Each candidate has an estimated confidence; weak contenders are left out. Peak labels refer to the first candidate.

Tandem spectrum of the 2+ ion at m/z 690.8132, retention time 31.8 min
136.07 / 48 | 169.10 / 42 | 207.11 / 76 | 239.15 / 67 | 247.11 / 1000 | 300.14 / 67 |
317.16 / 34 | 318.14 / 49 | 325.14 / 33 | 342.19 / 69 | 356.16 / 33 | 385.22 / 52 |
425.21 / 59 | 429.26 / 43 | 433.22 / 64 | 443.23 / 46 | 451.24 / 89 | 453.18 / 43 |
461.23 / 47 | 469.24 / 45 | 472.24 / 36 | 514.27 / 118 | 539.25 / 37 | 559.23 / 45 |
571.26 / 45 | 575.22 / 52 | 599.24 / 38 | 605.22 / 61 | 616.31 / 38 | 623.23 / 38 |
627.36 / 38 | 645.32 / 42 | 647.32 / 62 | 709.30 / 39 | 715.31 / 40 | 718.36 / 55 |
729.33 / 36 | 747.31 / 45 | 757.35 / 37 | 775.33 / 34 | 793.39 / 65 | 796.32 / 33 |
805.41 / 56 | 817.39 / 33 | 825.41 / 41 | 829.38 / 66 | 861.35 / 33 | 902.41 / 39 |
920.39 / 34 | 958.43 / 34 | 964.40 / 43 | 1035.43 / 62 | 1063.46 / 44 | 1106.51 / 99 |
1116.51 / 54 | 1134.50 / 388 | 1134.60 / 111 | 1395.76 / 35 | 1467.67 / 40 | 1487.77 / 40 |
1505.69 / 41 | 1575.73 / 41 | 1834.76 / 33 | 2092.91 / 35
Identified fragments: y2 = 247.11; b2 = 169.10; b3 = 300.14; b5 = 514.27; b7 = 718.36; b8 = 805.41; b10 = 1035.43; b11 = 1134.50; y10-H2O = 1063.46; b9-H2O = 902.41; b11-H2O = 1116.51; int. PMITGF = 647.32
Best hit: APMITGFSDDVPM (prob. 99%)
Molecular formula: C60H93N13O20S2; Calculated monoisotopic mass: 1379.6101 Da; Backbone bonds with an ion: 7 of 12; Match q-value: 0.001; Measured neutral mass: 1379.612 Da

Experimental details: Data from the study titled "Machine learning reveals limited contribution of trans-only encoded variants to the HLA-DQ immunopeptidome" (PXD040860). Sample from Homo sapiens. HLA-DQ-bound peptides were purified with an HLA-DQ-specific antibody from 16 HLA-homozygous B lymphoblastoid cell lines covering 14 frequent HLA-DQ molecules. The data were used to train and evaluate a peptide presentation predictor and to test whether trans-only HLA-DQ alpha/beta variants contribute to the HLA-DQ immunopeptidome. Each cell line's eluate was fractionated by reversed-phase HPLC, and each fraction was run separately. The sample: run type: fraction series; strain: IHW09061; material: HLA-homozygous B lymphoblastoid cells; medium: RPMI with 15% fetal bovine serum and sodium pyruvate; extract: HLA-DQ-bound peptides (SPVL3 antibody affinity eluate); fraction: RP-HPLC fraction 24. Digestion enzyme: none used. Instrument of acquisition: TripleTOF 5600.